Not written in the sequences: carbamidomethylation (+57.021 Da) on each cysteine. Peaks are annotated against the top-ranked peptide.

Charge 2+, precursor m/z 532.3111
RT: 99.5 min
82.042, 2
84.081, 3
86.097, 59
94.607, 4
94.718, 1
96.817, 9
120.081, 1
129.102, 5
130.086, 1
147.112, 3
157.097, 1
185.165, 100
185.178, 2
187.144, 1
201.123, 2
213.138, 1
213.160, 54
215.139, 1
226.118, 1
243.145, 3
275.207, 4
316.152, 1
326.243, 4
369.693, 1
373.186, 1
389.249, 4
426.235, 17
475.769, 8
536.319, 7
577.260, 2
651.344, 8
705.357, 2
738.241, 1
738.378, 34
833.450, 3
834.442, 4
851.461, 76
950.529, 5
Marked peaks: 147.112 [y1] | 275.207 [y2] | 389.249 [y3] | 536.319 [y4] | 651.344 [y5] | 738.378 [y6] | 369.693 [y6²⁺] | 851.461 [y7] | 426.235 [y7²⁺] | 950.529 [y8] | 475.769 [y8²⁺] | 213.160 [b2] | 326.243 [b3] | 129.102 [y1-H2O] | 130.086 [y1-NH3] | 833.450 [y7-H2O] | 834.442 [y7-NH3] | 185.165 [a2] | 201.123 [internal LS] | 243.145 [internal NK] | 316.152 [internal LSD] | 84.081 [imm. K-NH3] | 86.097 [imm. L/I] | 120.081 [imm. F]
Proposed sequence: LVLSDFNKK
Posterior probability: 0.99
Molecular formula: C49H82N12O14
Explained intensity: 93%
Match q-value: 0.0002
Order not shown by the fragments: none

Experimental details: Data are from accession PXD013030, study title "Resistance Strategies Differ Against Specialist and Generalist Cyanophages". Sample conditions: organism: Synechococcus; treatment: uninfected. Protein digestion was performed with trypsin. Precursors were fragmented using HCD; instrument: Q Exactive.